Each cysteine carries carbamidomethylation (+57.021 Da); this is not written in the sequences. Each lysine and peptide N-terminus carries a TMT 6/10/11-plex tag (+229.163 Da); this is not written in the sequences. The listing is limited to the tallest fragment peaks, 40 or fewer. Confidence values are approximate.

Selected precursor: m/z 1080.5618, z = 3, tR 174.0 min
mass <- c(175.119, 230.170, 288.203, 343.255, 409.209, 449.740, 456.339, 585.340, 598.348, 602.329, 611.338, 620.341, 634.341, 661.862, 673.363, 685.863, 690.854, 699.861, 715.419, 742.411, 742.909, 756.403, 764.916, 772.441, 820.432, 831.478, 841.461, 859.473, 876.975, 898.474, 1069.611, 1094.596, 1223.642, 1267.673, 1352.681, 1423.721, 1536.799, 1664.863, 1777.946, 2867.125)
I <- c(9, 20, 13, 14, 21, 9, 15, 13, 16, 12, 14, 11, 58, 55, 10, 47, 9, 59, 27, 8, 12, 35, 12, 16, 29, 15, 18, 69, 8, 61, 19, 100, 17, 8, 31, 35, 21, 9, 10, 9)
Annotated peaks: 175.12: y1, 288.20: y2, 602.33: y5, 673.36: y6, 898.47: y8, 449.74: y8 2+, 1094.60: y10, 1223.64: y11, 1352.68: y12, 1423.72: y13, 1536.80: y14, 1664.86: y15, 1777.95: y16, 343.26: b1, 456.34: b2, 715.42: b5, 772.44: b6, 859.47: b7, 1069.61: b9, 841.46: b7-H2O, 1267.67: b11-CH4SO, 831.48: a7, 230.17: tag ion
ID: LLGSDGSPLM(ox)DMLQLAEEPVPQAGQELR
Reliability: 0.50
Alternative assignments: LLGSDGSPLMDM(ox)LQLAEEPVPQAGQELR 0.35
Source protein: Nicotinate phosphoribosyltransferase (NAPRT, Q6XQN6) | Position in protein: 426-453 | Protein's organism: Homo sapiens

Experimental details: The analysed material came from Homo sapiens. Experimental condition: material: lung tissue; clinical group: never-smoker lung adenocarcinoma without EGFR or ALK alteration; extract: tryptic peptides, high-pH reversed-phase fraction, global proteome; fraction: 22. Enzymatic digestion was performed using trypsin. Spectra were acquired by HCD fragmentation; the instrument was Q Exactive.